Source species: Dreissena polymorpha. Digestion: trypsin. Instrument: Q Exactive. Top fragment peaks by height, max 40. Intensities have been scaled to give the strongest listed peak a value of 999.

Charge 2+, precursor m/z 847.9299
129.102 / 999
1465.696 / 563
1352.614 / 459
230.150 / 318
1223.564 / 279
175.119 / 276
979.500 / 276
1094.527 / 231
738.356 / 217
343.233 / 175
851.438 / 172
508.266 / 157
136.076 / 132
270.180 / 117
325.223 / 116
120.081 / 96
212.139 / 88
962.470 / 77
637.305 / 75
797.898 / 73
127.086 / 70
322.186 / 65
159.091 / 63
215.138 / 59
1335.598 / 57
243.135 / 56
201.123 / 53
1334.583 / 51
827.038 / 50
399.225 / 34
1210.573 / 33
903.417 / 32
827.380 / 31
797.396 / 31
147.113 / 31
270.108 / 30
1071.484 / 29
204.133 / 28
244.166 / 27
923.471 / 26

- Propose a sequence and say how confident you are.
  {"TKLEEDQLTEWFR": "90%"}

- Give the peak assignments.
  [(120.08, "imm F"), (159.09, "imm W"), (175.12, "y1"), (212.14, "b2-H2O"), (215.14, "internal LT"), (230.15, "b2"), (243.14, "internal LE"), (322.19, "y2"), (325.22, "b3-H2O"), (343.23, "b3"), (508.27, "y3"), (637.31, "y4"), (738.36, "y5"), (797.40, "y12++"), (827.38, "b7-NH3"), (851.44, "y6"), (962.47, "y7-NH3"), (979.50, "y7"), (1094.53, "y8"), (1223.56, "y9"), (1334.58, "y10-H2O"), (1335.60, "y10-NH3"), (1352.61, "y10"), (1465.70, "y11")]